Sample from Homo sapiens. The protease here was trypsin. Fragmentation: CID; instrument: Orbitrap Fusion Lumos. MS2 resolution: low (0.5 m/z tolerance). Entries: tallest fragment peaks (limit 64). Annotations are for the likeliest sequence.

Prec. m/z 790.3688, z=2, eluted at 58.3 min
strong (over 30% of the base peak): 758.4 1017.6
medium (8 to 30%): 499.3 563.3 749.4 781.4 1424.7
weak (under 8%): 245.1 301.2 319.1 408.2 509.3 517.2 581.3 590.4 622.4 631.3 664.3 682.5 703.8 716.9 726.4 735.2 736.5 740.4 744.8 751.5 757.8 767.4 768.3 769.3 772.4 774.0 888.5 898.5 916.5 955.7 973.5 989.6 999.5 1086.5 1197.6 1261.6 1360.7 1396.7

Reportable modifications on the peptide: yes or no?
Yes. Mods: a TMT 6/10/11-plex tag on the N-terminus and oxidation on M9.

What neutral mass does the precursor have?
1578.723 Da, calculated as (m/z − 1.00728) × 2.

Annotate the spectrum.
| m/z | ion |
|---|---|
| 319.1 | y2 |
| 563.3 | y4 |
| 581.3 | b3 |
| 769.3 | b5 |
| 916.5 | b6 |
| 1017.6 | b7 |
| 1261.6 | b9 |
| 1424.7 | b10 |
| 301.2 | y2-H2O |
| 781.4 | precursor-H2O²⁺ |

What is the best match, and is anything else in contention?
1) (tmt)-TYSTSFTPM(ox)YH	98%

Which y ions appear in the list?
y2 and y4.

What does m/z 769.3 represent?
m/z 769.3: b5, the first 5 residues (TYSTS), charge 1+.

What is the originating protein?
Glutathione reductase, mitochondrial (GSR, P00390), residues 442 to 452.